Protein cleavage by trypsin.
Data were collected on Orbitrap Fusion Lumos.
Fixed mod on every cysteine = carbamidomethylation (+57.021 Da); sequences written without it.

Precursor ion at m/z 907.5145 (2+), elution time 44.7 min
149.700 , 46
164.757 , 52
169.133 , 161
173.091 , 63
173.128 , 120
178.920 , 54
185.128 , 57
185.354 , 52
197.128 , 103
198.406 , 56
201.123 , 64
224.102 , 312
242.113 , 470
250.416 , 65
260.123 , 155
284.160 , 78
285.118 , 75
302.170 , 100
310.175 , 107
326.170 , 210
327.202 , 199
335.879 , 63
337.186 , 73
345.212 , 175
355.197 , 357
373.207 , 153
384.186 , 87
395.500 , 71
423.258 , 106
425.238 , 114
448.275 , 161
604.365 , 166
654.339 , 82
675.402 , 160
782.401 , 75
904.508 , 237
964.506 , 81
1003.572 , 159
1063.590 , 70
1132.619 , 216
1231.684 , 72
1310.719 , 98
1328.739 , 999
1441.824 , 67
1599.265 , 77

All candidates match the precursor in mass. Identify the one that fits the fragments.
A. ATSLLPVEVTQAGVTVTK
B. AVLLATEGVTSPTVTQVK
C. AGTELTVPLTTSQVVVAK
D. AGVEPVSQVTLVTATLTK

It's A: ATSLLPVEVTQAGVTVTK. Series b and y, matched ions: 12 for A, 1 for B, 0 for C and 0 for D.

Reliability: confident, 99%
Identified fragments:
- 169.133: internal-PV-CO
- 173.091: b(2)
- 173.128: internal-SL-CO
- 197.128: internal-PV
- 201.123: internal-SL
- 242.113: b(3)-H2O
- 260.123: b(3)
- 284.160: internal-TSL-H2O
- 302.170: internal-TSL
- 326.170: internal-PVE
- 345.212: a(4)
- 355.197: b(4)-H2O
- 373.207: b(4)
- 425.238: internal-PVEV
- 448.275: y(4)
- 604.365: y(6)
- 654.339: internal-PVEVTQ
- 675.402: y(7)
- 904.508: y(9)
- 1003.572: y(10)
- 1132.619: y(11)
- 1231.684: y(12)
- 1310.719: y(13)-H2O
- 1328.739: y(13)
- 1441.824: y(14)